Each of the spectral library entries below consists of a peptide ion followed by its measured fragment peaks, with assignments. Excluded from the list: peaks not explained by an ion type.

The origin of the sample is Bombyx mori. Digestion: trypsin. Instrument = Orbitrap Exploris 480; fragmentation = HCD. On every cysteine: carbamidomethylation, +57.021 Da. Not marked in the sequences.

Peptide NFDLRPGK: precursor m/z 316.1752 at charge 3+
112.087 11 Imm-R-NH3
120.081 100 Imm-F
129.102 52 y1-H2O
130.086 30 y1-NH3
147.113 38 y1
151.098 8 y3^2
186.125 9 y2-H2O
204.135 25 y2
229.149 11 y4^2
285.690 26 y5^2
301.189 23 y3
343.202 20 y6^2
385.221 6 int DLR
424.268 7 int LRPG
440.266 5 y4-NH3
457.291 10 y4
570.373 10 y5
685.401 9 y6
Reliability: 99%